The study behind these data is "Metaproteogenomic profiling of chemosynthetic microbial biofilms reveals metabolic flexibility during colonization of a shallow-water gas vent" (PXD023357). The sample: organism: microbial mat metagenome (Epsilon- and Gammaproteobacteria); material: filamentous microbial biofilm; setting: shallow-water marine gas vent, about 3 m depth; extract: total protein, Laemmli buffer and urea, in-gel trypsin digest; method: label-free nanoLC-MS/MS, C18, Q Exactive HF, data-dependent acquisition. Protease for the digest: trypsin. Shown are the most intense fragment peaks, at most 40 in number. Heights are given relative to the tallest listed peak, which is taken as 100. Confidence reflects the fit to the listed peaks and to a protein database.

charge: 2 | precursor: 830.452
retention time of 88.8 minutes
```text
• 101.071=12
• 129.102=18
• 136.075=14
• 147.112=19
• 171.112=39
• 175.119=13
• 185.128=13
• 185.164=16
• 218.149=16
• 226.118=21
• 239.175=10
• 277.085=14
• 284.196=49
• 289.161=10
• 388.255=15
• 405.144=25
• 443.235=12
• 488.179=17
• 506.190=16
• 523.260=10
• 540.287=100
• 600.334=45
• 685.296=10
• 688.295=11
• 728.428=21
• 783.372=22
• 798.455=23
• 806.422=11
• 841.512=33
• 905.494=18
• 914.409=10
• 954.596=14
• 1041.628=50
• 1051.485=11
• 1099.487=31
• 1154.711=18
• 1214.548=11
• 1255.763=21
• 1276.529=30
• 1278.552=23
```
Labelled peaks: imm Q at 101.071, y1-H2O at 129.102, y1 at 147.112, y2 at 218.149, b2 at 277.085, y4 at 388.255, b3 at 405.144, b4-H2O at 488.179, b4 at 506.190, y6 at 600.334, b6-H2O at 688.295, y7 at 728.428, parent-CH4SO²⁺ at 798.455, y8 at 841.512, y9 at 954.596, y10 at 1041.628, y11 at 1154.711, y12 at 1255.763
Plausible peptides: {"M[+15.9949]EQTLSIIKPDAVAK": "confident, 99%"}
Modifications: oxidation on M1; Chemical formula: C72H126N18O24S; Monoisotopic mass: 1658.8913 Da; Matched intensity: 44%; Bond coverage: 11 of 14; Precursor neutral mass: 1658.889 Da; Order not shown by the fragments: M1-E2, P10-D11, A12-V13